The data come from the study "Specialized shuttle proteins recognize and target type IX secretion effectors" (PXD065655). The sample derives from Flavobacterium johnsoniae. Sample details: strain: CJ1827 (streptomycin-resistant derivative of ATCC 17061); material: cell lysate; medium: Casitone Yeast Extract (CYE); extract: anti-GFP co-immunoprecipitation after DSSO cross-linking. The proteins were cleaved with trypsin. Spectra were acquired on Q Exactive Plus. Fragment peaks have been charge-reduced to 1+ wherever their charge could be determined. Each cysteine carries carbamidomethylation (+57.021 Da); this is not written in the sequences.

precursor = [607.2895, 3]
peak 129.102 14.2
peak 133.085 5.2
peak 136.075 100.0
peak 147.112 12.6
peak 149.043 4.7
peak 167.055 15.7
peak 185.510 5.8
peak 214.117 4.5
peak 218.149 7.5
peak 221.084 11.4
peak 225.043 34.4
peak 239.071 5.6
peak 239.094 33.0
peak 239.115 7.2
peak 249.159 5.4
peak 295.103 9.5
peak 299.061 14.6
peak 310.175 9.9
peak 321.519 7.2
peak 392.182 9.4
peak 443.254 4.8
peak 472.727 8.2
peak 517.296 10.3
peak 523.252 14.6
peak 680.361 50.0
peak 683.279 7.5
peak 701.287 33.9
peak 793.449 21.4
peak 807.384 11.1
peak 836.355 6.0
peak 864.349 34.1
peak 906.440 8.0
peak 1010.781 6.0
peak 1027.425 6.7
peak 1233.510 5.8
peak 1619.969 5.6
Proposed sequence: (+42.01)-HSFTADYYLYDIAAK
ID confidence: 0.70
Fragment ions: 136.08 [Y immonium]; 680.36 [y6]; 864.35 [b7]; 701.29 [b6]; 793.45 [y7]; 129.10 [y1-H2O]; 147.11 [y1]; 517.30 [y5]; 392.18 [internal LYD]; 218.15 [y2]; 683.28 [b6-H2O]; 239.12 [a2]; 836.36 [a7]